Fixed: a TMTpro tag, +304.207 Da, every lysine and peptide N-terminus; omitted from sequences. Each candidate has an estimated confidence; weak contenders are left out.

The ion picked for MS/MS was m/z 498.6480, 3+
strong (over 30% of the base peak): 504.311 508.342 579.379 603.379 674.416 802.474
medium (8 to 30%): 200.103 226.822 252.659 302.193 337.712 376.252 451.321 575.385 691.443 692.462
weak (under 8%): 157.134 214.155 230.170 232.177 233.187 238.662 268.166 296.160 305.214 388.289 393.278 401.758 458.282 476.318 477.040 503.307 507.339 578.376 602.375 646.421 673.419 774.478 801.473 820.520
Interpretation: AQVAQIAGK
P(correct): 99%
Molecular formula: C54[13C]14H118N14[15N]4O18
Intensity explained: 80%
Backbone bonds with an ion: 8 of 8
Order not shown by the fragments: none
Assignments: 451.321 -> y_1, 508.342 -> y_2, 579.379 -> y_3, 692.462 -> y_4, 820.520 -> y_5, 376.252 -> b_1, 504.311 -> b_2, 603.379 -> b_3, 674.416 -> b_4, 802.474 -> b_5, 476.318 -> a_2, 575.385 -> a_3, 646.421 -> a_4, 774.478 -> a_5, 200.103 -> internal-AQ, 305.214 -> whole tag

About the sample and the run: The protein sample was treated with trypsin for digestion. The measurements were made on Orbitrap Fusion Lumos.